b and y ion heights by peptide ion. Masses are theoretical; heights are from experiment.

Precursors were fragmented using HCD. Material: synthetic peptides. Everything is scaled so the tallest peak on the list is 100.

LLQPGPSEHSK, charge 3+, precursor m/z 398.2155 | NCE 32
147.113 21 y1
186.106 2 y3++
227.175 44 b2
234.145 49 y2
294.143 2 y5++
342.669 59 y6++
355.234 23 b3
371.204 39 y3
419.706 68 y8++
500.246 19 y4
509.308 1 b5
523.767 1 b10++
587.278 50 y5
684.331 49 y6
741.353 100 y7
838.405 39 y8

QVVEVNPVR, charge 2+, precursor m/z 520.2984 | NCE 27
175.119 7 y1
228.134 23 b2
243.145 1 y4++
274.187 1 y2
292.679 1 y5++
327.203 5 b3
357.201 2 y6++
371.240 27 y3
406.735 9 y7++
456.245 2 b4
485.283 43 y4
584.352 44 y5
713.394 58 y6
812.462 100 y7
911.531 5 y8

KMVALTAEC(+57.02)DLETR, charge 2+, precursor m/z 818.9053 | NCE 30
175.119 46 y1
260.143 12 b2
276.167 24 y2
359.211 32 b3
405.209 8 y3
430.248 24 b4
518.293 26 y4
543.332 37 b5
633.320 5 y5
644.380 12 b6
715.417 8 b7
793.351 20 y6
844.460 9 b8
922.393 32 y7
993.431 56 y8
1094.478 100 y9
1207.562 52 y10
1278.599 52 y11
1377.668 32 y12
1508.708 10 y13

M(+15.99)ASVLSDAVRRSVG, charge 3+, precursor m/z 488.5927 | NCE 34
175.108 1 y2
219.080 18 b2
306.112 3 b3
337.209 1 y6++
372.727 56 y7++
418.241 3 y4
430.241 4 y8++
473.757 34 y9++
530.299 67 y10++
579.833 40 y11++
623.349 100 y12++
658.868 39 y13++
744.448 1 y7

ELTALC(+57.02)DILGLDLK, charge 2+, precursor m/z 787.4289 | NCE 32
147.113 29 y1
243.134 28 b2
260.197 31 y2
344.182 22 b3
375.224 23 y3
545.329 65 y5
658.413 41 y6
771.497 21 y7
886.524 42 y8
1046.555 100 y9
1159.639 56 y10
1230.676 38 y11
1331.724 23 y12

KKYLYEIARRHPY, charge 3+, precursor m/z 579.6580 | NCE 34
129.102 39 b2++
182.081 1 y1
257.197 4 b2
279.134 18 y2
364.701 1 y5++
400.220 1 y6++
416.193 3 y3
420.261 1 b3
456.762 8 y7++
521.283 2 y8++
572.294 2 y4
602.815 10 y9++
659.357 29 y10++
661.391 1 b10++
728.395 1 y5
729.920 1 b11++
740.888 100 y11++
799.432 1 y6
804.936 60 y12++
825.451 1 b6
912.516 1 y7
1041.559 1 y8
1204.622 1 y9

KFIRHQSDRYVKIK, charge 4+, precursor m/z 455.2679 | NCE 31
147.113 19 y1
260.197 6 y2
273.182 1 b4++
276.171 1 b2
341.711 1 b5++
388.292 1 y3
389.255 1 b3
390.216 1 b9+++
403.766 5 y6++
405.740 1 b6++
425.239 1 y10+++
444.570 1 b10+++
449.256 1 b7++
477.272 2 y11+++
477.593 5 b11+++
487.360 1 y4
504.795 2 y8++
506.770 2 b8++
514.967 32 y12+++
520.292 5 b12+++
545.356 1 b4
557.986 46 b13+++
563.990 100 y13+++
568.825 2 y9++
637.354 3 y10++
650.424 1 y5
666.352 1 b10++
715.405 1 y11++
715.886 26 b11++
779.934 7 b12++